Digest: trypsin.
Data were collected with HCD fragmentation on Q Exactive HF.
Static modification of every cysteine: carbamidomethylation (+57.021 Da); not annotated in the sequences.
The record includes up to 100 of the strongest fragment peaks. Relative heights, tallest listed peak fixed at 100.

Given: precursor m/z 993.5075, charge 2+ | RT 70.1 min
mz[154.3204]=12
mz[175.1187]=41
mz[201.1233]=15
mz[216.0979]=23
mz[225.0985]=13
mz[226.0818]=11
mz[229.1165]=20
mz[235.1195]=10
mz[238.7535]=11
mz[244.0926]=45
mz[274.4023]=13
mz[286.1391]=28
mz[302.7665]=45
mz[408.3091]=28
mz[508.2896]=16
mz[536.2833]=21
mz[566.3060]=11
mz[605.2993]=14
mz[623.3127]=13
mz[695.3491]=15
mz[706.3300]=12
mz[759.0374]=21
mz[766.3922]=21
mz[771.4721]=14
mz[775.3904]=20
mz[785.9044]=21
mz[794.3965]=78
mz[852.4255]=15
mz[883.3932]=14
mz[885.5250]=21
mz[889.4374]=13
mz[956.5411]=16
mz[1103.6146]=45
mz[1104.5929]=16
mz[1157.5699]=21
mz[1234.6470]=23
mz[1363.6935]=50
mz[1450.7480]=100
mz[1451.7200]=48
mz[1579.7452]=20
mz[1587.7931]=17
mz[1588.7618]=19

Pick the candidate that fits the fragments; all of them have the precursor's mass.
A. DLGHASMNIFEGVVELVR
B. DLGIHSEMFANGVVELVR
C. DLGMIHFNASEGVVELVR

Choose B, DLGIHSEMFANGVVELVR. Matched b and y ion counts: 4 for A, 15 for B and 4 for C.

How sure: 99%
Peaks accounted for:
y1: 175.1187
a2: 201.1233
int(HS): 225.0985
b2: 229.1165
b3: 286.1391
a5: 508.2896
b5: 536.2833
b6-H2O: 605.2993
b6: 623.3127
y7: 771.4721
y14++: 794.3965
b8: 883.3932
y8: 885.5250
y9: 956.5411
y10: 1103.6146
y11: 1234.6470
y12: 1363.6935
y13: 1450.7480
y14: 1587.7931